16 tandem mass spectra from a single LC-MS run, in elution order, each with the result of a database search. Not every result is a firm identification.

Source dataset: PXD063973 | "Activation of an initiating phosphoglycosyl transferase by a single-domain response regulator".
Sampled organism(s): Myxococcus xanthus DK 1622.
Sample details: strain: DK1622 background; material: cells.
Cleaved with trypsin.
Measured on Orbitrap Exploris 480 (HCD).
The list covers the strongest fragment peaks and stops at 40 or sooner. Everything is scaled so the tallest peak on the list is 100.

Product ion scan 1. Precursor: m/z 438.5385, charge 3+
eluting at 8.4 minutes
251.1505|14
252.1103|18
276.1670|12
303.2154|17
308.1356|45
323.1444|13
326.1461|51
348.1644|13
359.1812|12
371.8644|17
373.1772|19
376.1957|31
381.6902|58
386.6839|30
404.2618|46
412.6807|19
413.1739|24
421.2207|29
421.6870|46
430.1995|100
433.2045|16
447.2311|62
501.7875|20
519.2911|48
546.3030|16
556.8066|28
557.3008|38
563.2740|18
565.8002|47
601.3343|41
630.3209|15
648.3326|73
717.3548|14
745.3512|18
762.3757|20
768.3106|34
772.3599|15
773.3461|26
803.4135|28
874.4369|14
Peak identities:
| m/z | ion |
|---|---|
| 376.1957 | y3 |
| 447.2311 | y4 |
| 546.3030 | y5 |
| 803.4135 | y8 |
| 874.4369 | y9 |
| 563.2740 | y12²⁺ |
| 768.3106 | b9 |
| 430.1995 | y4-NH3 |
| 252.1103 | internal GGH |
| 323.1444 | internal GGHA |
Best hit: GMGGHAAGEVASNR, good, 90%
Share of listed intensity explained: 28%
Bond coverage: 6 of 13

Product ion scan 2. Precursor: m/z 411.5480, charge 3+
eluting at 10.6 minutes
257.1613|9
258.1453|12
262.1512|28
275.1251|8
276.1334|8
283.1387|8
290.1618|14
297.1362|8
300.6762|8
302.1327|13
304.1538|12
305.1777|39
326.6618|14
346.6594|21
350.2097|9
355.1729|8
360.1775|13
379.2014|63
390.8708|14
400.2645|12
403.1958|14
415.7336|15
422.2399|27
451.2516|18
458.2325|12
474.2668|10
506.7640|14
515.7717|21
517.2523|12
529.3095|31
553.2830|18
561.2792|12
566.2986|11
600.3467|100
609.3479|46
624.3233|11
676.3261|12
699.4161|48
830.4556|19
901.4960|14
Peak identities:
| m/z | ion |
|---|---|
| 400.2645 | y3 |
| 529.3095 | y4 |
| 600.3467 | y5 |
| 300.6762 | y5²⁺ |
| 699.4161 | y6 |
| 350.2097 | y6²⁺ |
| 830.4556 | y7 |
| 415.7336 | y7²⁺ |
| 901.4960 | y8 |
| 451.2516 | y8²⁺ |
| 515.7717 | y9²⁺ |
| 566.2986 | y10²⁺ |
| 506.7640 | y9-H2O²⁺ |
| 304.1538 | a3 |
| 302.1327 | internal TEA |
Best hit: TTEAMVAERPK, firm, 99%
Share of listed intensity explained: 44%
Bond coverage: 8 of 10

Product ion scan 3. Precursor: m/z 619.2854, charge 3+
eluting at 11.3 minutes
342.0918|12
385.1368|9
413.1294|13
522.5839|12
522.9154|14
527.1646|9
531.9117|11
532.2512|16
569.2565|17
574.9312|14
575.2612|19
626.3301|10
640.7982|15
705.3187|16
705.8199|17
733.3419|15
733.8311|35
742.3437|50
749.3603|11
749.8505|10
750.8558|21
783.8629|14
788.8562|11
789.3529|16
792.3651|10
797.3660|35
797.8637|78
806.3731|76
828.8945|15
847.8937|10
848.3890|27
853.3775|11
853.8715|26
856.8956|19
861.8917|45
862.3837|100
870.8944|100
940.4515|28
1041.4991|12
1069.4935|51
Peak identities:
| m/z | ion |
|---|---|
| 749.3603 | y14²⁺ |
| 742.3437 | b14²⁺ |
| 806.3731 | b15²⁺ |
| 870.8944 | b16²⁺ |
| 1069.4935 | y10-H2O |
| 342.0918 | b3-NH3 |
| 413.1294 | b4-NH3 |
| 527.1646 | b5-NH3 |
| 640.7982 | b12-NH3²⁺ |
| 705.3187 | b13-NH3²⁺ |
| 733.3419 | b14-H2O²⁺ |
| 733.8311 | b14-NH3²⁺ |
| 797.3660 | b15-H2O²⁺ |
| 797.8637 | b15-NH3²⁺ |
| 861.8917 | b16-H2O²⁺ |
| 862.3837 | b16-NH3²⁺ |
| 626.3301 | internal PSLRGD |
| 705.8199 | b13-NH3²⁺+i |
Best hit: QDDANKPSLRGDEGQEP, good, 90%
Share of listed intensity explained: 67%
Bond coverage: 4 of 16

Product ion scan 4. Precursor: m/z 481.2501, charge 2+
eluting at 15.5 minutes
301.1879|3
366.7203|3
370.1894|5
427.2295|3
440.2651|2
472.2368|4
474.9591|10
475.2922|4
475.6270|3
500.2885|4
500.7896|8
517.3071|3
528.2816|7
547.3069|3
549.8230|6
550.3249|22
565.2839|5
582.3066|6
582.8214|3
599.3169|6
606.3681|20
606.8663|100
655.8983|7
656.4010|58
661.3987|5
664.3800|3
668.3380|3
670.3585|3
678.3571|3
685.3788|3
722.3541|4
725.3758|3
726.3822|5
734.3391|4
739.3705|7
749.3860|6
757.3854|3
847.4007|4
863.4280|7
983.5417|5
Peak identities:
| m/z | ion |
|---|---|
| 528.2816 | b5 |
| 599.3169 | b6 |
| 670.3585 | b7 |
| 757.3854 | b8 |
| 739.3705 | b8-H2O |
| 472.2368 | parent-H2O²⁺ |
Best hit: TALQNAASVS, fair, 75%; or other, speculative, 25%

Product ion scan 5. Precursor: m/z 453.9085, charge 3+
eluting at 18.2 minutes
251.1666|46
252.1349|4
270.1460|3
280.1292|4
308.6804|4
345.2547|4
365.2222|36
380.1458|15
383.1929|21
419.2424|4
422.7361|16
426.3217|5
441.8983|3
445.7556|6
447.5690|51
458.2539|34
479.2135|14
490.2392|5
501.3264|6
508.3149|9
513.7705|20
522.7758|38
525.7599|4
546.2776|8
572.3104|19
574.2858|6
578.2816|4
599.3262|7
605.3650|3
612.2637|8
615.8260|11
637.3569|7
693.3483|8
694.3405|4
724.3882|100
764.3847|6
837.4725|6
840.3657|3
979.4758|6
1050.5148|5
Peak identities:
| m/z | ion |
|---|---|
| 546.2776 | y4 |
| 693.3483 | y5 |
| 764.3847 | y6 |
| 979.4758 | y9 |
| 490.2392 | y9²⁺ |
| 1050.5148 | y10 |
| 525.7599 | y10²⁺ |
| 574.2858 | y11²⁺ |
| 383.1929 | y11³⁺ |
Best hit: LVPAGSAAFYHAR, good, 90%
Share of listed intensity explained: 12%
Bond coverage: 6 of 12

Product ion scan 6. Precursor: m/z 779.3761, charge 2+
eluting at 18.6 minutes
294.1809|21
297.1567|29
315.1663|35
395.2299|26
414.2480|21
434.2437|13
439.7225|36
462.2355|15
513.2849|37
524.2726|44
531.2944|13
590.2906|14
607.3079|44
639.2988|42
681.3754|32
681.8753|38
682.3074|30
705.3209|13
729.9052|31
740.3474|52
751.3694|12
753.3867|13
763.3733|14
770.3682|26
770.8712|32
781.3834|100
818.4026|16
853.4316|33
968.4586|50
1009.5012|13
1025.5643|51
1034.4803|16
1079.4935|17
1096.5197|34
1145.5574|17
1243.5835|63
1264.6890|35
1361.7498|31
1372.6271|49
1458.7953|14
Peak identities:
| m/z | ion |
|---|---|
| 294.1809 | y2 |
| 395.2299 | y3 |
| 524.2726 | y4 |
| 639.2988 | y5 |
| 740.3474 | y6 |
| 853.4316 | y7 |
| 968.4586 | y8 |
| 1096.5197 | y9 |
| 1243.5835 | y10 |
| 1372.6271 | y11 |
| 315.1663 | b3 |
| 462.2355 | b4 |
| 590.2906 | b5 |
| 705.3209 | b6 |
| 818.4026 | b7 |
| 1034.4803 | b9 |
| 1079.4935 | y9-NH3 |
| 297.1567 | b3-H2O |
| 434.2437 | a4 |
| 770.3682 | parent-H2O²⁺ |
| 770.8712 | parent-H2O²⁺+i |
Best hit: GKEFQDITN[Deamidated]ETFK, firm, 99%
Share of listed intensity explained: 52%
Bond coverage: 10 of 12

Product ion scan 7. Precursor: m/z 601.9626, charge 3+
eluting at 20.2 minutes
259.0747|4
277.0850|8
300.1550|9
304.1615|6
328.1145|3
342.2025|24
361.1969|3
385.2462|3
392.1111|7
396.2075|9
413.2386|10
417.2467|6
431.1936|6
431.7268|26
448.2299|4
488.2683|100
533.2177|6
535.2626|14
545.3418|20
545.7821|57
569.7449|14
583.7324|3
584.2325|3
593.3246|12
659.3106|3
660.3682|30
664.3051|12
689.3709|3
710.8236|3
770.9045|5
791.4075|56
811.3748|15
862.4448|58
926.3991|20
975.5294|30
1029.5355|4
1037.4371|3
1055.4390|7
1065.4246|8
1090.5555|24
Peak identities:
| m/z | ion |
|---|---|
| 660.3682 | y5 |
| 791.4075 | y6 |
| 396.2075 | y6²⁺ |
| 862.4448 | y7 |
| 431.7268 | y7²⁺ |
| 1090.5555 | y9 |
| 545.7821 | y9²⁺ |
| 811.3748 | y14-NH3²⁺ |
| 431.1936 | internal VEAM |
Best hit: YVYGNDVEAMTRQQK via the M+2 peak, fair, 70%; or other, speculative, 30%

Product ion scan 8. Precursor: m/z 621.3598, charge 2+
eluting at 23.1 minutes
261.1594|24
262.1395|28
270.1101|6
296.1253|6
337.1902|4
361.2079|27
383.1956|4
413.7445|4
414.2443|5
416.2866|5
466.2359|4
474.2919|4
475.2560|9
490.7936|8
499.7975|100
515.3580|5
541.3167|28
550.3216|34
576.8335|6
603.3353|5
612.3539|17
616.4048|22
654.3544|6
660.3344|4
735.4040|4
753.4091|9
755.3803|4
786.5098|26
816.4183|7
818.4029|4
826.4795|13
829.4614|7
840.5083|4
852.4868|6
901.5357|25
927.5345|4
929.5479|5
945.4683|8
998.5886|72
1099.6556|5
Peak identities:
| m/z | ion |
|---|---|
| 416.2866 | y4 |
| 515.3580 | y5 |
| 616.4048 | y6 |
| 786.5098 | y8 |
| 901.5357 | y9 |
| 998.5886 | y10 |
| 499.7975 | y10²⁺ |
| 550.3216 | y11²⁺ |
| 490.7936 | y10-H2O²⁺ |
| 541.3167 | y11-H2O²⁺ |
| 576.8335 | y12-H2O²⁺ |
| 612.3539 | parent-H2O²⁺ |
| 270.1101 | internal PDG |
| 383.1956 | internal PDGL |
Best hit: AATPDGLTVAVVK, firm, 99%
Share of listed intensity explained: 63%
Bond coverage: 7 of 12

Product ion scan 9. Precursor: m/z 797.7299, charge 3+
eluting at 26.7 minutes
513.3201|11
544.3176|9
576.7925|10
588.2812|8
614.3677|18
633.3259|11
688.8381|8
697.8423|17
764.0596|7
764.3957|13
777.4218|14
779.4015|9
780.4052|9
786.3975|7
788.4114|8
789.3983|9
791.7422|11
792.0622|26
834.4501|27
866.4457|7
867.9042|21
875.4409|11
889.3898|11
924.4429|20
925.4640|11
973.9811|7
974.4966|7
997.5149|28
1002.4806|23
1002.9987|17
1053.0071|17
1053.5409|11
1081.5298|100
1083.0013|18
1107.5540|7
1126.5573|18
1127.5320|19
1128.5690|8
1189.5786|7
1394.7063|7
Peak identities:
| m/z | ion |
|---|---|
| 513.3201 | y5 |
| 614.3677 | y6 |
| 777.4218 | y7 |
| 834.4501 | y8 |
| 997.5149 | y9 |
| 1126.5573 | y10 |
| 867.9042 | y16²⁺ |
| 924.4429 | y17²⁺ |
| 973.9811 | y18²⁺ |
| 1002.4806 | y19²⁺ |
| 1053.0071 | y20²⁺ |
| 544.3176 | b6 |
| 1081.5298 | b11 |
| 633.3259 | b13²⁺ |
| 697.8423 | b14²⁺ |
| 688.8381 | b14-H2O²⁺ |
| 791.7422 | parent-H2O³⁺ |
| 792.0622 | parent-NH3³⁺ |
Best hit: TKGTGVISAEDAIEYGYTGPALR with a sodium ion in place of a proton (+21.982 Da); the site is not settled, good, 90%

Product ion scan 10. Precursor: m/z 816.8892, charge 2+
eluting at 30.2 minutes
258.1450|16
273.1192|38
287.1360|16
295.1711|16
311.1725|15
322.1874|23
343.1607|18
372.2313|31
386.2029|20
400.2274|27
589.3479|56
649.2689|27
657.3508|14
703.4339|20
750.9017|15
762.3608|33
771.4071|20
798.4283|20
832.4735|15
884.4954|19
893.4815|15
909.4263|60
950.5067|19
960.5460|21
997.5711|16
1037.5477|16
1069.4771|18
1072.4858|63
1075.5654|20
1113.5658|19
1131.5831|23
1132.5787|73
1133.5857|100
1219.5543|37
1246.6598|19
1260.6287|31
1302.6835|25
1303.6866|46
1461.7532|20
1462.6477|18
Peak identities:
| m/z | ion |
|---|---|
| 295.1711 | y2 |
| 1069.4771 | b10 |
Best hit: ALDENSPDINPTALY, tentative, 55%; or other, tentative, 45%

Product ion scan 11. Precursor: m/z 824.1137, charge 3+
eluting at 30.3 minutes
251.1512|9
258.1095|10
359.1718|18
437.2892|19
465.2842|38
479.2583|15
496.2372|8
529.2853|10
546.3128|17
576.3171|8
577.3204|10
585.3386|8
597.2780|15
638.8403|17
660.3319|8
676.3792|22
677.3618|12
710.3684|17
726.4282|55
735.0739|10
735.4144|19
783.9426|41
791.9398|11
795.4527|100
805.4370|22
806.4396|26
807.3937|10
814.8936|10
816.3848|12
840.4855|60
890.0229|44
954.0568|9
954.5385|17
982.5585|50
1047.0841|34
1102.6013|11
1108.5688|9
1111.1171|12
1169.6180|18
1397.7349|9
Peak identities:
| m/z | ion |
|---|---|
| 1169.6180 | y10 |
| 840.4855 | y15²⁺ |
| 890.0229 | y16²⁺ |
| 1047.0841 | y20²⁺ |
| 576.3171 | y10-H2O²⁺ |
| 359.1718 | b4-H2O |
| 258.1095 | internal DAA |
Best hit: AYAAAGADVVLAARRLPELEDAAR via the M+1 peak, tentative, 60%; or other, tentative, 40%

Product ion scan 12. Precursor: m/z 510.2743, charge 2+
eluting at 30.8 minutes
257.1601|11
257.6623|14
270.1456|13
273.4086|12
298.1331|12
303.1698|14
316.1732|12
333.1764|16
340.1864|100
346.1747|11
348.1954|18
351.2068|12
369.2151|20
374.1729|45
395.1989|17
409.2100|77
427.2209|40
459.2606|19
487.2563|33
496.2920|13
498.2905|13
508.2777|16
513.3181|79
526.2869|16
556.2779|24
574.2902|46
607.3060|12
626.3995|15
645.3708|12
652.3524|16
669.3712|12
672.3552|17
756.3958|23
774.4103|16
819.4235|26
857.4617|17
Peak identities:
| m/z | ion |
|---|---|
| 333.1764 | y3 |
| 672.3552 | y6 |
| 819.4235 | y7 |
| 348.1954 | b3 |
| 574.2902 | b5 |
| 774.4103 | b7 |
| 556.2779 | b5-H2O |
| 669.3712 | b6-H2O |
| 756.3958 | b7-H2O |
| 340.1864 | internal PEI |
| 374.1729 | internal FPE |
| 427.2209 | internal PEIS |
| 487.2563 | internal FPEI |
| 526.2869 | internal PEISV |
Best hit: TVFPEISVQ, firm, 99%
Share of listed intensity explained: 50%
Bond coverage: 5 of 8

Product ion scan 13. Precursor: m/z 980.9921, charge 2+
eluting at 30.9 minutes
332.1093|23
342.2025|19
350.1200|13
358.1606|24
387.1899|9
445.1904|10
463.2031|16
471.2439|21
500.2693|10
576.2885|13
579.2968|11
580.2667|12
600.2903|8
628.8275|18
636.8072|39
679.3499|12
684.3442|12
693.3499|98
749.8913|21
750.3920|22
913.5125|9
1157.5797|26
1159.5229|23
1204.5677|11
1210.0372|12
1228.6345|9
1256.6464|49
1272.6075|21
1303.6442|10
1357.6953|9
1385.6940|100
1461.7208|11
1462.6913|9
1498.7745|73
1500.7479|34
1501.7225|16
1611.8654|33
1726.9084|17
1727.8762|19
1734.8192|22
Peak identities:
| m/z | ion |
|---|---|
| 350.1200 | y3 |
| 463.2031 | y4 |
| 576.2885 | y5 |
| 1204.5677 | y10 |
| 1303.6442 | y11 |
| 1461.7208 | y13 |
| 1734.8192 | y16 |
| 500.2693 | b5 |
| 913.5125 | b9 |
| 1157.5797 | b11 |
| 579.2968 | b11²⁺ |
| 1256.6464 | b12 |
| 628.8275 | b12²⁺ |
| 1385.6940 | b13 |
| 693.3499 | b13²⁺ |
| 1498.7745 | b14 |
| 749.8913 | b14²⁺ |
| 1611.8654 | b15 |
| 1726.9084 | b16 |
| 332.1093 | y3-H2O |
| 445.1904 | y4-H2O |
| 684.3442 | b13-H2O²⁺ |
| 1357.6953 | a13 |
| 342.2025 | internal VEL |
| 358.1606 | internal EVE |
| 387.1899 | internal ISDA |
| 471.2439 | internal EVEL |
| 750.3920 | b14²⁺+i |
Best hit: LISDASAVRDEVELLDES, firm, 99%
Share of listed intensity explained: 77%
Bond coverage: 11 of 17

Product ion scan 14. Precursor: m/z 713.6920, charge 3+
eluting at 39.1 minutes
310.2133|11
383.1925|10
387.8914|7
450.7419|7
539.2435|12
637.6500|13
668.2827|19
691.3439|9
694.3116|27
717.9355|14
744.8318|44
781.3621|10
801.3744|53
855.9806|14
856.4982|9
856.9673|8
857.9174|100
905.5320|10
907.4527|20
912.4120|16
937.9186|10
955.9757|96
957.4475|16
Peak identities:
| m/z | ion |
|---|---|
| 539.2435 | y4 |
| 668.2827 | y5 |
| 781.3621 | y6 |
| 912.4120 | y7 |
| 694.3116 | y12²⁺ |
| 744.8318 | y13²⁺ |
| 801.3744 | y14²⁺ |
| 857.9174 | y15²⁺ |
| 907.4527 | y16²⁺ |
| 955.9757 | y17²⁺ |
| 637.6500 | y17³⁺ |
| 310.2133 | internal PVL |
Best hit: VEPVLLTGEPAVMLEGFC[Carbamidomethyl]R plus a sodium ion in place of a proton (+21.982 Da), site not determined, good, 90%

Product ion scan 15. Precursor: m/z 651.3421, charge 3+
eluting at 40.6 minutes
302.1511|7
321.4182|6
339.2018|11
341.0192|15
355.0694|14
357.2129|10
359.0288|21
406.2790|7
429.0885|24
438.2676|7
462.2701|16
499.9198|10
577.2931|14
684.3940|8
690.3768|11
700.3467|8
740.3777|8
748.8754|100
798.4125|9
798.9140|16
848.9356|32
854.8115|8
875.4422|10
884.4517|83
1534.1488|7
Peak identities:
| m/z | ion |
|---|---|
| 462.2701 | y4 |
| 577.2931 | y5 |
| 690.3768 | y6 |
| 700.3467 | y13²⁺ |
| 748.8754 | y14²⁺ |
| 798.4125 | y15²⁺ |
| 848.9356 | y16²⁺ |
| 884.4517 | y17²⁺ |
| 357.2129 | b4 |
| 875.4422 | y17-H2O²⁺ |
| 339.2018 | b4-H2O |
| 438.2676 | b5-H2O |
| 798.9140 | y15²⁺+i |
Best hit: ALATVPGEVMGTLLDVTSR with a sodium ion in place of a proton (+21.982 Da) (unlocalised), tentative, 40%; or other, tentative, 60%

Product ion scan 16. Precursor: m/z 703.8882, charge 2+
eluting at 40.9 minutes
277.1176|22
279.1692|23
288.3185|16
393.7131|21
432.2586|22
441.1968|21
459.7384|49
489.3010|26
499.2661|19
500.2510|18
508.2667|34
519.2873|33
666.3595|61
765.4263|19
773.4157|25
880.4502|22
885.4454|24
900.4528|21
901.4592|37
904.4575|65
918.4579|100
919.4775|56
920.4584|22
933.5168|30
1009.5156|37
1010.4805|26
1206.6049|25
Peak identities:
| m/z | ion |
|---|---|
| 279.1692 | y2 |
| 489.3010 | y4 |
| 919.4775 | y8 |
| 918.4579 | b8 |
| 900.4528 | b8-H2O |
| 901.4592 | b8-NH3 |
Best hit: QVFLTSQNPLLF, fair, 75%; or other, speculative, 25%